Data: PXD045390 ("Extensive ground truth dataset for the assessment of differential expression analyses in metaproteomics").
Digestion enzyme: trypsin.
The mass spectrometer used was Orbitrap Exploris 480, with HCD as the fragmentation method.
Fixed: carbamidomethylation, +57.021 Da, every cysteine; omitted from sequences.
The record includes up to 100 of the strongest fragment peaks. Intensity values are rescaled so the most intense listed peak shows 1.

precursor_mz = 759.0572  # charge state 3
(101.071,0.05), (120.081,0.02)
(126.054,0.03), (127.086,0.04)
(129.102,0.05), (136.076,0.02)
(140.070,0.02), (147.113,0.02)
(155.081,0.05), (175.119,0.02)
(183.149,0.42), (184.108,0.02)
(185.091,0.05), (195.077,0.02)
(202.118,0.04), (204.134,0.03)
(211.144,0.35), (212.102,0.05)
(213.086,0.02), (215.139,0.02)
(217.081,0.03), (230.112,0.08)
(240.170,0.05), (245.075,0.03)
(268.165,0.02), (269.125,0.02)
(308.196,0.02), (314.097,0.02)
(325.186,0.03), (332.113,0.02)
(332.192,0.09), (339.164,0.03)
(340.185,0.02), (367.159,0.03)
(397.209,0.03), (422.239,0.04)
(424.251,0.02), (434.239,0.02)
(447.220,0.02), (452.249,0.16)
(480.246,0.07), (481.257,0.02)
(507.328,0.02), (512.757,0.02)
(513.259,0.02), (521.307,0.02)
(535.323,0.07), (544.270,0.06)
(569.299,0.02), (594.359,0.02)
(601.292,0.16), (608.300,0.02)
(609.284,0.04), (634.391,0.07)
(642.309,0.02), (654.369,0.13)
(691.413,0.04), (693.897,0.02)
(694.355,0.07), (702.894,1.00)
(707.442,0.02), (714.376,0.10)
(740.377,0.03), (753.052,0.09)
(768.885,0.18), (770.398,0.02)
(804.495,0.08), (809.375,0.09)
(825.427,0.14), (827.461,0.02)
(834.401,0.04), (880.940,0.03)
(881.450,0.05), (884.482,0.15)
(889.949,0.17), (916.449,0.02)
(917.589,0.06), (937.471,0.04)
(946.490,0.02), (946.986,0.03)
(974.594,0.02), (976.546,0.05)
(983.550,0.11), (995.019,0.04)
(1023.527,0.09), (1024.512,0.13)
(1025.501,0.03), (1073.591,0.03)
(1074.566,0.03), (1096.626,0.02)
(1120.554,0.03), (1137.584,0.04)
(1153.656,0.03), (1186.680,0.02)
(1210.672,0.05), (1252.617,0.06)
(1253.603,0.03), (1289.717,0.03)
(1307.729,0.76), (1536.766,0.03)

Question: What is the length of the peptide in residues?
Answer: Its length is 21 residues.

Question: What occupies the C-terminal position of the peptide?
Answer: Arginine [R].

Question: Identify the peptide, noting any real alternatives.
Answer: QTGPIEIGNIDLSKDGSEVFR - confident

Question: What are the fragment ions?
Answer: 768.885 [y14(2+)]; 889.949 [y16(2+)]; 825.427 [y15(2+)]; 1024.512 [y9]; 753.052 [prec-18(3+)]; 809.375 [y7]; 230.112 [b2]; 480.246 [b5-17]; 694.355 [y6]; 1252.617 [y11]; 212.102 [b2-18]; 101.071 [a1]; 202.118 [a2]; 995.019 [y18(2+)]; 937.471 [y8]; 1137.584 [y10]; 609.284 [b6-17]; 880.940 [y16-18(2+)]; 339.164 [y6-17(2+)]; 740.377 [y13(2+)]; 1120.554 [b11-18]; 367.159 [b4-17]; 397.209 [int. GPIE]; 946.986 [y17(2+) 13C]; 1536.766 [y14]; 213.086 [b2-17]; 175.119 [y1]; 268.165 [int. GPI]; 569.299 [y10(2+)]; 946.490 [y17(2+)]; 120.081 [imm(F)]; 608.300 [b6-18]; 340.185 [int. PIE]; 269.125 [b3-18]; 512.757 [y9(2+)]

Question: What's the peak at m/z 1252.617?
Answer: m/z 1252.617 corresponds to y11, i.e. the last 11 residues (DLSKDGSEVFR), charge 1+.

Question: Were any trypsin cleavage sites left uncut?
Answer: Cleavage was missed after K14, for a total of 1.